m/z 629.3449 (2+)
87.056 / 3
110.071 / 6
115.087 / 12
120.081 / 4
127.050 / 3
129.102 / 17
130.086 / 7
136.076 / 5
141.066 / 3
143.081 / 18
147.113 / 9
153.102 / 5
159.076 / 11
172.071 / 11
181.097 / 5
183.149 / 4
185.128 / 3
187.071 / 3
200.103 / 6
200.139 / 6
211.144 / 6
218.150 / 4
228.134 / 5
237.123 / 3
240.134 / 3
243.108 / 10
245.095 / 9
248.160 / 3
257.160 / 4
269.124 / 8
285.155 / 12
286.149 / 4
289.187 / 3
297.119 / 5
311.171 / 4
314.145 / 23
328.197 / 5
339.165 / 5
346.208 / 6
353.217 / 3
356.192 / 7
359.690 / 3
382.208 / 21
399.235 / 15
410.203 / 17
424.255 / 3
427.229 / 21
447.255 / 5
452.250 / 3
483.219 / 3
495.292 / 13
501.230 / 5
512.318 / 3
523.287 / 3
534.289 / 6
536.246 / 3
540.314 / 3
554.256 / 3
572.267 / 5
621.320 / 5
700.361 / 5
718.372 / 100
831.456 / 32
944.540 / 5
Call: AAGNIIPSSTGAAK, very high
Modifications: none
Elemental formula: C53H92N16O19
Mass error: +2.2 ppm
Intensity explained: 77%
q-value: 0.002
Protein's organism: Acetivibrio thermocellus
Identified fragments: immonium N at 87.06; a2 at 115.09; y1-H2O at 129.10; y1-NH3 at 130.09; int TG-H2O at 141.07; b2 at 143.08; y1 at 147.11; int TG at 159.08; int GN at 172.07; int IP-CO at 183.15; b3 at 200.10; y2-H2O at 200.14; int IP at 211.14; y2 at 218.15; int NI at 228.13; int AGN at 243.11; int GNI at 285.16; a4 at 286.15; y3 at 289.19; b4-NH3 at 297.12; b4 at 314.15; y4-H2O at 328.20; y4 at 346.21; int AGNI at 356.19; y8(2+) at 359.69; a5 at 399.24; b5-NH3 at 410.20; b5 at 427.23; y5 at 447.26; int PSSTGA at 501.23; a6 at 512.32; b6-NH3 at 523.29; y6 at 534.29; b6 at 540.31; y7 at 621.32; y8-H2O at 700.36; y8 at 718.37; y9 at 831.46; y10 at 944.54

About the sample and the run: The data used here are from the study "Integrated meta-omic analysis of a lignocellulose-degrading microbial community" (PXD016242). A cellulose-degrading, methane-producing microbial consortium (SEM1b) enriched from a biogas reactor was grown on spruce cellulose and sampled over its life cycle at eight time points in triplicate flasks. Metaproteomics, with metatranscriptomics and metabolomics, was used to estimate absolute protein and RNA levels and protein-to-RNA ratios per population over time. Experimental condition: organism: SEM1b microbial consortium (Ruminiclostridium thermocellum, Coprothermobacter proteolyticus, Methanothermobacter thermautotrophicus and others); material: cells from culture; medium: spruce cellulose medium; time: 13 h. The sample was digested using trypsin. Data were collected with HCD fragmentation on Q Exactive.